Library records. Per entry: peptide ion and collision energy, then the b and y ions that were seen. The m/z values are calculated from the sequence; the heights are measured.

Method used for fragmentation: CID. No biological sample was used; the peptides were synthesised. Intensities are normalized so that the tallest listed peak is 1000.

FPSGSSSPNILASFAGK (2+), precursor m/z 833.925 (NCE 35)
245.13/53 b2
275.17/66 y3
332.16/39 b3
389.18/53 b4
403.74/26 y8^2
422.24/105 y4
460.76/66 y9^2
476.21/79 b5
509.27/263 y5
552.81/53 y11^2
563.25/66 b6
580.31/276 y6
596.32/39 y12^2
639.84/105 y13^2
650.28/118 b7
668.35/132 y14^2
693.39/381 y7
711.86/145 y15^2
747.33/92 b8
806.48/421 y8
861.37/66 b9
920.52/53 y9
974.46/184 b10
1017.57/1000 y10
1087.54/132 b11
1104.60/368 y11
1158.58/105 b12
1191.64/355 y12
1245.61/66 b13
1278.67/132 y13
1335.69/263 y14
1392.68/39 b14
1422.72/289 y15
1463.72/53 b15
1519.78/79 y16
1520.74/79 b16

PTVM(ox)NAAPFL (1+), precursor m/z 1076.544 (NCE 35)
376.22/10 y3
445.21/140 b4
447.26/40 y4
559.25/120 b5
630.29/90 b6
701.33/1000 b7
798.38/60 b8
878.44/30 y8
945.45/370 b9
979.49/10 y9

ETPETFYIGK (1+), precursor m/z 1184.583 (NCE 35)
457.19/70 b4
480.28/270 y4
558.24/60 b5
627.35/160 y5
705.31/80 b6
728.40/310 y6
857.44/20 y7
868.37/350 b7
954.49/1000 y8
981.46/420 b8
1038.48/90 b9
1055.54/160 y9